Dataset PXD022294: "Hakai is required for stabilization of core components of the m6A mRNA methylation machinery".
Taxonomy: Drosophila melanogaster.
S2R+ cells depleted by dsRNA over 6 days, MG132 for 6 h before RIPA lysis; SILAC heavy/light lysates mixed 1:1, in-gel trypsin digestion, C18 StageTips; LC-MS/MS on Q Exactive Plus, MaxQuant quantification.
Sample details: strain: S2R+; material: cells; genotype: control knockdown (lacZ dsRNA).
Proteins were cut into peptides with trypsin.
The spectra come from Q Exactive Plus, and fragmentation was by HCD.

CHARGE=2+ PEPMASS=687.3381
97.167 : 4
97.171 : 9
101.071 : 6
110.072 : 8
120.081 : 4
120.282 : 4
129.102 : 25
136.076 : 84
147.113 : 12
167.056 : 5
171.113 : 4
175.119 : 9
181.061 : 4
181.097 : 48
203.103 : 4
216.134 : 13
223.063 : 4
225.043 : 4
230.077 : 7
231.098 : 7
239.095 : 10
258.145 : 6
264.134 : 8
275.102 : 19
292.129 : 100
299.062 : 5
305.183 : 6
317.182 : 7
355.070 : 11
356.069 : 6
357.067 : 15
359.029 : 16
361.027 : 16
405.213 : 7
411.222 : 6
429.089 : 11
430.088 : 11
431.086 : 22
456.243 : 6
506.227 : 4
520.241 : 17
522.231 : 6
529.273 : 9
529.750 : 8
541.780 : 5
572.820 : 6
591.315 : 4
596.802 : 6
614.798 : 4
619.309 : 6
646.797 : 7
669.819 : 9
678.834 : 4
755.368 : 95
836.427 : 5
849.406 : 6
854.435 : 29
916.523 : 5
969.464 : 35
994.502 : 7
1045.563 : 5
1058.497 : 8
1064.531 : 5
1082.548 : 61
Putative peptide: YQLDVPESHASK (very strong, 99%)
PTMs: none | Chemical formula: C60H92N16O21 | Mass error: -0.5 ppm | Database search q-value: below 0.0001 | From protein: Probable DNA mismatch repair protein Msh6 (Msh6, Q9VUM0) | Organism: Drosophila melanogaster | Measured neutral mass: 1372.662 Da | Stretches of unproven order: Y1-Q2, P6-E7, S8-H9, A10-S11
Interpreted peaks:
97.167 : 4 ?
97.171 : 9 ?
101.071 : 6 imm(Q)
110.072 : 8 imm(H)
120.081 : 4 ?
120.282 : 4 ?
129.102 : 25 y1-H2O
136.076 : 84 imm(Y)
147.113 : 12 y1
167.056 : 5 ?
171.113 : 4 ?
175.119 : 9 ?
181.061 : 4 ?
181.097 : 48 ?
203.103 : 4 ?
216.134 : 13 y2-H2O
223.063 : 4 ?
225.043 : 4 ?
230.077 : 7 ?
231.098 : 7 ?
239.095 : 10 ?
258.145 : 6 ?
264.134 : 8 a2
275.102 : 19 b2-NH3
292.129 : 100 b2
299.062 : 5 ?
305.183 : 6 y3
317.182 : 7 ?
355.070 : 11 ?
356.069 : 6 ?
357.067 : 15 ?
359.029 : 16 ?
361.027 : 16 ?
405.213 : 7 b3
411.222 : 6 ?
429.089 : 11 ?
430.088 : 11 ?
431.086 : 22 ?
456.243 : 6 int. QLDV
506.227 : 4 ?
520.241 : 17 b4
522.231 : 6 int. PESHA
529.273 : 9 y5
529.750 : 8 ?
541.780 : 5 y10++
572.820 : 6 ?
591.315 : 4 a5
596.802 : 6 y11-H2O++
614.798 : 4 ?
619.309 : 6 b5
646.797 : 7 ?
669.819 : 9 ?
678.834 : 4 ?
755.368 : 95 y7
836.427 : 5 y8-H2O
849.406 : 6 ?
854.435 : 29 y8
916.523 : 5 ?
969.464 : 35 y9
994.502 : 7 ?
1045.563 : 5 ?
1058.497 : 8 ?
1064.531 : 5 y10-H2O
1082.548 : 61 y10